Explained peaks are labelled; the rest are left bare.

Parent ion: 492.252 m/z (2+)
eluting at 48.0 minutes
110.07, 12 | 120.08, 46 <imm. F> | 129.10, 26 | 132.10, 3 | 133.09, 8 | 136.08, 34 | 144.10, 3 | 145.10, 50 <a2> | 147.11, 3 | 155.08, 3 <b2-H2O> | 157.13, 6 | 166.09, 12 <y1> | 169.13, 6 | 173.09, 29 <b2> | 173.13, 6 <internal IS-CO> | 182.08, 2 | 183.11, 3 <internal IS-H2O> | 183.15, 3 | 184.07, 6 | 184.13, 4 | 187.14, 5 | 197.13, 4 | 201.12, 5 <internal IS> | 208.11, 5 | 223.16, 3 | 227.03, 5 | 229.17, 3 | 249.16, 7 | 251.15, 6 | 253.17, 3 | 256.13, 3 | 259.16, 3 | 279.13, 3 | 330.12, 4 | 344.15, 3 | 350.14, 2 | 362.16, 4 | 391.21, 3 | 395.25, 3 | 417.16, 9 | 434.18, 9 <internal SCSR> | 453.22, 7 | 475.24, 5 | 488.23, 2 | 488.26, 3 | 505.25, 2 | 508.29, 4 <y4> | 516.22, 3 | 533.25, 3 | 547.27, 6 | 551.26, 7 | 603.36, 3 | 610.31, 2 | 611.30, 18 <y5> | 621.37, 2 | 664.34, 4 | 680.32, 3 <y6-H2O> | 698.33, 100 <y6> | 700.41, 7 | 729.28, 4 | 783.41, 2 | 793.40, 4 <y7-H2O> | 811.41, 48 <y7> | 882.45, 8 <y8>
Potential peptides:
1. TAISCSRVF (confident)
Monoisotopic mass: 982.4906 Da; Matched intensity: 58%; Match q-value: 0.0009; Protein: Vitamin K epoxide reductase complex subunit 1 (VKORC1, Q9BQB6); Protein's organism: Homo sapiens; Order not shown by the fragments: S6-V8

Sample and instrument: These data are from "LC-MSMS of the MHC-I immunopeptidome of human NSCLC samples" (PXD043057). Sample species: Homo sapiens. Experimental condition: material: lung tumor tissue; clinical group: non-small cell lung carcinoma; extract: MHC class I immunoprecipitation (W6/32), eluted peptides. No enzymatic digestion preceded the measurement of these peptides. Recorded on orbitrap.